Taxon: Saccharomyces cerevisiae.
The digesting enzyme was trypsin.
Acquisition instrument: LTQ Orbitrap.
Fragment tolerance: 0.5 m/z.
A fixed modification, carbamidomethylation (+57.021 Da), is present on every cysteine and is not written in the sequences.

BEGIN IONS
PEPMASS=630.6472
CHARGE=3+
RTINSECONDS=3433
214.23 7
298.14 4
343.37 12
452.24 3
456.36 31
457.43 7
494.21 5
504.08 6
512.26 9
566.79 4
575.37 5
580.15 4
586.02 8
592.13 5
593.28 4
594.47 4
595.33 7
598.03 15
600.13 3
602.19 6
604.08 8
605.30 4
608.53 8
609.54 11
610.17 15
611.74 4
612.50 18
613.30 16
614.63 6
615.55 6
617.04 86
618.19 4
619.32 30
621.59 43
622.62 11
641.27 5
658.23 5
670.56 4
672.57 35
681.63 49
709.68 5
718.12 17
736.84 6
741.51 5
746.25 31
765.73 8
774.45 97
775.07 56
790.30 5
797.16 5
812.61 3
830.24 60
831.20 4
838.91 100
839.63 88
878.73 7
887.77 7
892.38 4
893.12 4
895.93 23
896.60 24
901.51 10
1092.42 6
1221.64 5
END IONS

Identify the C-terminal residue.
Lysine (K).

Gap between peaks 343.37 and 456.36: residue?
Gap: 112.99 | Match: leucine or isoleucine (L/I) | Residue mass: 113.08

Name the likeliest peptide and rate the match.
VNEGEEPEHQAVDIPVK
Estimated confidence: 99%
Alternative assignments: none in contention

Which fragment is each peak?
343.37,y3
456.36,y4
670.56,y6
741.51,y7
504.08,y9²⁺
617.04,y11²⁺
681.63,y12²⁺
746.25,y13²⁺
838.91,y15²⁺
895.93,y16²⁺
598.03,y16³⁺
214.23,b2
658.23,b6
575.37,b10²⁺
718.12,b13²⁺
672.57,y12-H2O²⁺
830.24,y15-H2O²⁺
512.26,b5-NH3
641.27,b6-NH3
774.45,y14²⁺ or b14²⁺
457.43,y4 iso1